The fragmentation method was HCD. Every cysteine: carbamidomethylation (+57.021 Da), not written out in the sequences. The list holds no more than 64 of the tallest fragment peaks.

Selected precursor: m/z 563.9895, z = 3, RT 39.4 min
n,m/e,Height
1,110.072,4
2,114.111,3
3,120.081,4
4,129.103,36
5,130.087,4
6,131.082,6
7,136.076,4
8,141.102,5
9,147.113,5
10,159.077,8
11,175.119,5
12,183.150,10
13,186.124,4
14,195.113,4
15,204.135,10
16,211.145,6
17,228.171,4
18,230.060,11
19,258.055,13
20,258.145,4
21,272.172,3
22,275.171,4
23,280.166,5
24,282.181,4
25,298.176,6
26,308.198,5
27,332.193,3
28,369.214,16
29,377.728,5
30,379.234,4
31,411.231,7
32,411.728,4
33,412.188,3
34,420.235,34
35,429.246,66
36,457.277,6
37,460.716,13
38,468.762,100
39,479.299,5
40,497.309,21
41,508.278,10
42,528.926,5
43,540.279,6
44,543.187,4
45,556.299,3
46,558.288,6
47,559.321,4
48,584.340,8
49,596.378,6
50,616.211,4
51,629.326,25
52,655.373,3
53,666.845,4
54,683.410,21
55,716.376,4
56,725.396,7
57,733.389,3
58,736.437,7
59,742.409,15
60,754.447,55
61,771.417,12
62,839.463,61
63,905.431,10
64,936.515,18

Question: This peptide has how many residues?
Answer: The peptide has 18 residues.

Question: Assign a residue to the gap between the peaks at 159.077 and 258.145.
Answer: The gap comes to 99.068. The residue that fits is valine (V), residue mass 99.068.

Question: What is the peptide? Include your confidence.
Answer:
1. SAVKPTVAPPLAEPGAGK [0.99]

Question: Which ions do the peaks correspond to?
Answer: 129.103 (y1-H2O), 130.087 (y1-NH3), 131.082 (a2), 147.113 (y1), 159.077 (b2), 183.150 (internal-PL-CO), 186.124 (y2-H2O), 195.113 (internal-PP), 204.135 (y2), 211.145 (internal-PL), 228.171 (internal-VK), 258.145 (b3), 275.171 (y3), 280.166 (internal-PTV-H2O), 282.181 (internal-PLA), 298.176 (internal-PTV), 308.198 (internal-PPL), 332.193 (y4), 369.214 (b4-NH3), 377.728 (b8²⁺), 379.234 (internal-APPL), 411.231 (y9-H2O²⁺), 420.235 (y9²⁺), 429.246 (y5), 468.762 (y10²⁺), 508.278 (internal-PPLAE), 540.279 (y6-H2O), 558.288 (y6), 584.340 (b6), 629.326 (y7), 683.410 (b7), 736.437 (b8-H2O), 742.409 (y8), 754.447 (b8), 839.463 (y9), 936.515 (y10)

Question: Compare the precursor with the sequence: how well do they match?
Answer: The error is +0.3 ppm, given a calculated m/z of 563.9893.

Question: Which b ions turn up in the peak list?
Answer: b2, b3, b6, b7 and b8.

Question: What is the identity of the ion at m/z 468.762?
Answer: The m/z 468.762 peak is y10²⁺, meaning the last 10 residues (PPLAEPGAGK), charge 2+.

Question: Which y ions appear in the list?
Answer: y1, y2, y3, y4, y5, y6, y7, y8, y9 and y10.